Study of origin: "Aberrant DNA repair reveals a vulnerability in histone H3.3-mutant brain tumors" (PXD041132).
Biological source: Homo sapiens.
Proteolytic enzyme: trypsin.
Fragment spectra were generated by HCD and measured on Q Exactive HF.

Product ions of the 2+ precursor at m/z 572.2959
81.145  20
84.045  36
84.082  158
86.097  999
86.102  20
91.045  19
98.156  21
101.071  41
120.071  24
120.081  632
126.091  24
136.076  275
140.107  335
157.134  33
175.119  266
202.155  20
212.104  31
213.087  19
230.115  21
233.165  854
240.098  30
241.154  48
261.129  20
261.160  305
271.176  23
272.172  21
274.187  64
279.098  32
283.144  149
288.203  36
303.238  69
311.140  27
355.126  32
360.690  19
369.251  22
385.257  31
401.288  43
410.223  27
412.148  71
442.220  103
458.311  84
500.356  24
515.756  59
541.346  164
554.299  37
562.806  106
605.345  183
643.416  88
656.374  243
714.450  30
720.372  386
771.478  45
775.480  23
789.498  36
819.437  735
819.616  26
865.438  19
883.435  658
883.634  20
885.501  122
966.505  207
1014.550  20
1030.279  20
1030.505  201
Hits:
1. IFYDM(ox)K(prop)VR [0.90]
Molecular formula: C53H82N12O14S | Precursor error: -1.9 ppm | Matched intensity: 78% | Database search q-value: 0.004 | Observed mass: 1142.577 Da
Ion assignments: y1 (175.119) | y2 (274.187) | y3 (458.311) | y4 (605.345) | y5 (720.372) | y5++ (360.690) | y6 (883.435) | y6++ (442.220) | y7 (1030.505) | y7++ (515.756) | b2 (261.160) | y4-CH4SO (541.346) | y5-CH4SO (656.374) | y6-CH4SO (819.437) | y6-CH4SO++ (410.223) | y7-CH4SO (966.505) | a2 (233.165) | internal YD (279.098) | internal FY-CO (283.144) | internal FY (311.140) | imm(L/I) (86.097) | imm(F) (120.081) | imm(Y) (136.076)